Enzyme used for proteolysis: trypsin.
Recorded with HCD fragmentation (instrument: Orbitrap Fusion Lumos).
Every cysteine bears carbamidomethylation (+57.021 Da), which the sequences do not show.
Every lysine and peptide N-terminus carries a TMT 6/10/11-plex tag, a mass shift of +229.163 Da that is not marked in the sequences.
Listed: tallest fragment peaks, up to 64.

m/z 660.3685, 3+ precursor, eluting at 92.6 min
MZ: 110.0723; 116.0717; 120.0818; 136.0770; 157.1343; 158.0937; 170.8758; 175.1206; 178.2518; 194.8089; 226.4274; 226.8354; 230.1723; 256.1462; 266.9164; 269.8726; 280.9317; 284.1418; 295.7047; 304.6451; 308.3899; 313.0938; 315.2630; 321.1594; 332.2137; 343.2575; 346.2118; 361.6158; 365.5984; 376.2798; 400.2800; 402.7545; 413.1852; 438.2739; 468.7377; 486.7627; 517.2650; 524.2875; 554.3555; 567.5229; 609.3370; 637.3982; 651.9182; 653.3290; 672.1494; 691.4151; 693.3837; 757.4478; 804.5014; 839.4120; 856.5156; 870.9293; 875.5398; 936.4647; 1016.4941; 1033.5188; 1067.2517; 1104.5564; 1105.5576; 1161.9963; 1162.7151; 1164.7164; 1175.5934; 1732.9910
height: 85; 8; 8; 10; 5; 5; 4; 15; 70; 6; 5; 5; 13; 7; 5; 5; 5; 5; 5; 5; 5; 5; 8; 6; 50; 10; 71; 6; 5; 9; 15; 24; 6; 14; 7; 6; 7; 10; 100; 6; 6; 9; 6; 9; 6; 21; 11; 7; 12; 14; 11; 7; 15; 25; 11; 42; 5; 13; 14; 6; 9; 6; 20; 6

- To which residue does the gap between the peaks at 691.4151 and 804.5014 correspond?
  The residue matching the gap of 113.0863 is leucine or isoleucine (L/I), residue mass 113.0841.

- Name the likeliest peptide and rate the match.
  IGPGHLAAPPWESVYR (prob. 0.99)

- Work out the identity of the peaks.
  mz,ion
554.36,b(4)
110.07,immonium H
346.21,b(5)^2
1033.52,y(8)
936.46,y(7)
402.75,b(6)^2
691.42,b(5)
1175.59,y(10)
875.54,b(7)
400.28,b(2)
175.12,y(1)
438.27,b(7)^2
839.41,y(6)
1105.56,y(9) iso1
230.17,tag ion
1104.56,y(9)
804.50,b(6)
1016.49,y(8)-17
136.08,immonium Y
343.26,b(1)
524.29,y(4)
653.33,y(5)
315.26,a(1)
256.15,internal PW-28
517.27,y(8)^2
468.74,y(7)^2
321.16,y(2)-17
413.19,internal PWE
284.14,internal PW
158.09,y(1)-17